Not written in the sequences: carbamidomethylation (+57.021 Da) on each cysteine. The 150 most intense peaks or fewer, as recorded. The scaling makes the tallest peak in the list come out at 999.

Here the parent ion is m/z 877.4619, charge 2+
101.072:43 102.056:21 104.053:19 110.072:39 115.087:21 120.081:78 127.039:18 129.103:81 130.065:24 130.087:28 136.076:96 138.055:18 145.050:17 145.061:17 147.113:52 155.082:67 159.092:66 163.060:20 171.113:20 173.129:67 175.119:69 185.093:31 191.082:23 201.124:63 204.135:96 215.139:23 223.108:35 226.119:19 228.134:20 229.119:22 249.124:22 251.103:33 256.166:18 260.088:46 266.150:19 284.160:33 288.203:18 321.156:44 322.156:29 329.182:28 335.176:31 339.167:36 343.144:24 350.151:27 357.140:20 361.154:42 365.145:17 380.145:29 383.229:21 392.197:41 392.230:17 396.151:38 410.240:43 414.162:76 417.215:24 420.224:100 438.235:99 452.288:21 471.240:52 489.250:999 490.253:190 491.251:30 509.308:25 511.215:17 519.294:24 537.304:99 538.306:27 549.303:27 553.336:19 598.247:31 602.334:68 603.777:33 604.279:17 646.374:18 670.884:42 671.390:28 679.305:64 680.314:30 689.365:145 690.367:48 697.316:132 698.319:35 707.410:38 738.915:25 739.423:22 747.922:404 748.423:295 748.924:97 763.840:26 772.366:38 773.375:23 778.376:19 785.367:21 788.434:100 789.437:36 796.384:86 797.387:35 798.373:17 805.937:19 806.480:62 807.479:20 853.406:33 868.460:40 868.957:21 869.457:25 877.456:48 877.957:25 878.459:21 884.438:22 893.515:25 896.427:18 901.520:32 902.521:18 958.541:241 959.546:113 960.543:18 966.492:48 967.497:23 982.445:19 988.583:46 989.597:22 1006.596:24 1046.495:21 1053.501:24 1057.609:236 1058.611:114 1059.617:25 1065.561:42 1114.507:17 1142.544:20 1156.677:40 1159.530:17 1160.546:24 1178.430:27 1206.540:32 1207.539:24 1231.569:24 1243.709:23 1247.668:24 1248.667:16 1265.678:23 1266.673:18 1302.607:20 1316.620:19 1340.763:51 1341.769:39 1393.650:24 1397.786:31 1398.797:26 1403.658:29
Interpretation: SGDPGPSVVGLVSIPGMGK
Estimated confidence: very high, 99%
PTMs: none; Molecular formula: C76H128N20O25S; Explained intensity: 71%; Backbone bonds with an ion: 17 of 18; Protein match: Adhesion G protein-coupled receptor E2 (ADGRE2, Q9UHX3); Protein positions: 394-412; Neutral mass: 1752.909 Da; Order not shown by the fragments: S1-G2
Assignments:
| m/z | ion |
|---|---|
| 147.113 | y1 |
| 204.135 | y2 |
| 335.176 | y3 |
| 392.197 | y4 |
| 489.250 | y5 |
| 602.334 | y6 |
| 689.365 | y7 |
| 788.434 | y8 |
| 901.520 | y9 |
| 958.541 | y10 |
| 1057.609 | y11 |
| 1156.677 | y12 |
| 1243.709 | y13 |
| 1340.763 | y14 |
| 670.884 | y14++ |
| 1397.786 | y15 |
| 747.922 | y16++ |
| 145.061 | b2 |
| 260.088 | b3 |
| 357.140 | b4 |
| 414.162 | b5 |
| 511.215 | b6 |
| 598.247 | b7 |
| 697.316 | b8 |
| 796.384 | b9 |
| 853.406 | b10 |
| 966.492 | b11 |
| 1065.561 | b12 |
| 1265.678 | b14 |
| 129.103 | y1-H2O |
| 130.087 | y1-NH3 |
| 738.915 | y16-H2O++ |
| 396.151 | b5-H2O |
| 679.305 | b8-H2O |
| 778.376 | b9-H2O |
| 1247.668 | b14-H2O |
| 868.460 | precursor-H2O++ |
| 155.082 | internal-PG |
| 171.113 | internal-GL |
| 173.129 | internal-SI-CO |
| 185.093 | internal-PS |
| 201.124 | internal-SI |
| 256.166 | internal-VVG |
| 266.150 | internal-PSV-H2O |
| 284.160 | internal-PSV |
| 339.167 | internal-PGPS |
| 343.144 | internal-PGMG |
| 383.229 | internal-PSVV |
| 438.235 | internal-PGPSV |
| 537.304 | internal-PGPSVV |
| 553.336 | internal-PSVVGL |
| 104.053 | M immonium |
| 490.253 | y5 isotope |
| 491.251 | y5 2nd isotope |
| 538.306 | internal-PGPSVV isotope |
| 671.390 | y14++ isotope |
| 680.314 | b8-H2O isotope |
| 690.367 | y7 isotope |
| 698.319 | b8 isotope |
| 739.423 | y16-H2O++ isotope |
| 748.423 | y16++ isotope |
| 748.924 | y16++ 2nd isotope |
| 789.437 | y8 isotope |
| 797.387 | b9 isotope |
| 868.957 | precursor-H2O++ isotope |
| 869.457 | precursor-H2O++ 2nd isotope |
| 902.521 | y9 isotope |
| 959.546 | y10 isotope |
| 960.543 | y10 2nd isotope |
| 967.497 | b11 isotope |
| 1058.611 | y11 isotope |
| 1059.617 | y11 2nd isotope |
| 1248.667 | b14-H2O isotope |
| 1266.673 | b14 isotope |
| 1341.769 | y14 isotope |
| 1398.797 | y15 isotope |

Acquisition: Species of origin: Homo sapiens. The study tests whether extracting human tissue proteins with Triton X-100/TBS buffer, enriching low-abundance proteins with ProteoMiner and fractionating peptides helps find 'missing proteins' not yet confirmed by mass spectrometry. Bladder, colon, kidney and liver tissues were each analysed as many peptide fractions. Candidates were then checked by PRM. Sample conditions: material: bladder tissue; method: LC-MS/MS, Q Exactive HF. Proteins were cut into peptides with trypsin. The experiment used HCD for fragmentation.